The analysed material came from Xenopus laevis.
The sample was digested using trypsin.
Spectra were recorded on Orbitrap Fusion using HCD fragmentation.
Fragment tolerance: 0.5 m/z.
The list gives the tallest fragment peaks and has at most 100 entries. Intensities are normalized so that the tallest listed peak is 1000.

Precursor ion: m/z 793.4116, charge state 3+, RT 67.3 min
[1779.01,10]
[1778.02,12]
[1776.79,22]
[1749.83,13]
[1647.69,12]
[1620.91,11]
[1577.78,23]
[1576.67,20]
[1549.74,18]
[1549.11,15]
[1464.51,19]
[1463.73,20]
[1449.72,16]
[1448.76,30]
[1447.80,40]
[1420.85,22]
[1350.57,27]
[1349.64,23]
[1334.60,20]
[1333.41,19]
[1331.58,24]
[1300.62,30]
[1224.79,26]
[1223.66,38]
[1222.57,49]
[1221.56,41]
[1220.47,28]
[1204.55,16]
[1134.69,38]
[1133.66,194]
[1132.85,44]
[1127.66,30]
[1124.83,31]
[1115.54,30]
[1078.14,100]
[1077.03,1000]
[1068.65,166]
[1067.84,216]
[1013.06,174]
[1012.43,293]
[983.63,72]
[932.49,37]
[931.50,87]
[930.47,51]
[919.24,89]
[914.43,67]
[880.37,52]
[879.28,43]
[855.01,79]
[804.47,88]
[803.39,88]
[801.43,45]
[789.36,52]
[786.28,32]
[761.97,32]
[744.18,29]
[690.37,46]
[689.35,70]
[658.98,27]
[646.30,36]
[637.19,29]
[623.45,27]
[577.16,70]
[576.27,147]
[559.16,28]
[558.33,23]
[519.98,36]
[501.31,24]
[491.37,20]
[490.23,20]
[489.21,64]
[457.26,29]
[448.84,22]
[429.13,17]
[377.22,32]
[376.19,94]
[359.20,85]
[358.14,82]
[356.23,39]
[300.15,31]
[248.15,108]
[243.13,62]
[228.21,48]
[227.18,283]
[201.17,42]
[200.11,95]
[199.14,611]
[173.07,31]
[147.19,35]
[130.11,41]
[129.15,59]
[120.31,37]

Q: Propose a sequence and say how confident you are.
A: LLEGEESRLESGFQNLSIQTK
P(correct): 0.99
Also possible: -

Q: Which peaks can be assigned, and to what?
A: 129.15 y1-H2O, 147.19 y1, 199.14 a2, 227.18 b2, 248.15 y2, 356.23 b3, 358.14 y3-H2O, 359.20 y3-NH3, 376.19 y3, 377.22 y3 isotope, 489.21 y4, 490.23 y4 isotope, 558.33 y5-H2O, 576.27 y5, 577.16 y5 isotope, 689.35 y6, 803.39 y7, 919.24 y16²⁺, 931.50 y8, 932.49 y8 isotope, 983.63 y17²⁺, 1012.43 y18²⁺, 1067.84 y19-H2O²⁺ or y19-NH3²⁺, 1222.57 y11, 1223.66 y11 isotope, 1300.62 b12, 1334.60 y12-NH3, 1620.91 y14

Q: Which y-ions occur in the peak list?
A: y1, y2, y3, y4, y5, y6, y7, y8, y11, y14, y16, y17 and y18.

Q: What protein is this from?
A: Keratin, type II cytoskeletal 8 (P08776), residues 402 to 422; number of other genes with the same peptide: 2.